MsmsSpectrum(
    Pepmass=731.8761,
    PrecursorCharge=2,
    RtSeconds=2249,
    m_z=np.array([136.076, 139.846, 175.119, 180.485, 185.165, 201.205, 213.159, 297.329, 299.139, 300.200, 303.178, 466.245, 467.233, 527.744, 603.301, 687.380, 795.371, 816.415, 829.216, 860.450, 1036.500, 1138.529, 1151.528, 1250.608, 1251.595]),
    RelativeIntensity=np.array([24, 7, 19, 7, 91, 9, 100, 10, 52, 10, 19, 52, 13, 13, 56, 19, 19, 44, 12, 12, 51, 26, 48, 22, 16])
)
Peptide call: VLVDGYNVHYGAR, 0.99
Mass error: +0.8 ppm
Explained intensity: 72%
Bond coverage: 8 of 12
Protein: Mitochondrial disaggregase (CLPB, Q9H078)
Residues: 608-620
Measured neutral mass: 1461.738 Da
Residues whose order the peaks leave open: V1-L2, G5-Y6, N7-V8, G11-A12
Assignments: b2+ (213.16) | a2+ (185.17) | y5+ (603.30) | y4+ (466.25) | y9+ (1036.50) | y10+ (1151.53) | y7+ (816.42) | Imm-Y (136.08) | y11+ (1250.61) | y3+ (303.18) | y1+ (175.12) | b8+ (860.45)

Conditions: The specimen is from Homo sapiens. Fragmented using HCD.